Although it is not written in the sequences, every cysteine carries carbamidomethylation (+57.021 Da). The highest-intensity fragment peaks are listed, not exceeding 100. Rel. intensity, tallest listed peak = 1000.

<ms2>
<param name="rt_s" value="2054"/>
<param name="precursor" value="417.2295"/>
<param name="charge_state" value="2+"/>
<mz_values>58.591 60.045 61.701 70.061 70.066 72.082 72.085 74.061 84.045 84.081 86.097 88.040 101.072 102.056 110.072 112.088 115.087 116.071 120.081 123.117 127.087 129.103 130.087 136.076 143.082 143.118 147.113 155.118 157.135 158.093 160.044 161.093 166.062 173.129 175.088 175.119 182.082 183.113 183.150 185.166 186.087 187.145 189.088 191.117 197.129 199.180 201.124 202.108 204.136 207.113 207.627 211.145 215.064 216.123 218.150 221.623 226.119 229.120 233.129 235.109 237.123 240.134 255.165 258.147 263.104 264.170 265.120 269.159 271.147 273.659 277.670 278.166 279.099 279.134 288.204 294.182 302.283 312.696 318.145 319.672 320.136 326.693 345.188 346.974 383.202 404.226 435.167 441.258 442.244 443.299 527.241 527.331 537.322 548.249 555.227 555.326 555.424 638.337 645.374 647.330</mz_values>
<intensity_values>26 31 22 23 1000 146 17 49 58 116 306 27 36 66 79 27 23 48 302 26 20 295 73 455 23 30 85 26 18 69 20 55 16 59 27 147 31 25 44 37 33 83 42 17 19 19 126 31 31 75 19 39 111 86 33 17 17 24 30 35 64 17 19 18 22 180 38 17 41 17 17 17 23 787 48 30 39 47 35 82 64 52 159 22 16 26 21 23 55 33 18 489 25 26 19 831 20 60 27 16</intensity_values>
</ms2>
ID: STRPLPY
Assignment confidence: more likely than not, 70%
Neutral mass: 832.444 Da
Matched peaks: 60.05 = a1; 70.07 = Imm-P; 74.06 = Imm-T; 86.10 = Imm-L/I; 112.09 = Imm-R-NH3; 136.08 = Imm-Y; 161.09 = a2; 182.08 = y1; 183.15 = int PL-CO; 189.09 = b2; 211.15 = int PL; 221.62 = b4 2+; 269.16 = b5-H2O 2+; 278.17 = b5 2+; 279.13 = y2; 326.69 = b6 2+; 345.19 = b3; 442.24 = b4; 527.33 = a5; 537.32 = b5-H2O; 555.33 = b5; 645.37 = y5

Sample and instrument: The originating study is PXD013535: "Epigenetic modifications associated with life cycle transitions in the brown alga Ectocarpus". The sample material stems from Ectocarpus siliculosus. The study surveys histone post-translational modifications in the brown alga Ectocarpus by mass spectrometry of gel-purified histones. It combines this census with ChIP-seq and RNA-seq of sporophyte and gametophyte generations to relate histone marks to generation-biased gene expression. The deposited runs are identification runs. Sample details: strain: Ec32; material: histones from isolated nuclei; extract: acid-extracted histones, SDS-PAGE gel band, protease digest. The proteins had been digested by trypsin. Which instrument and fragmentation? Q Exactive HF-X and HCD.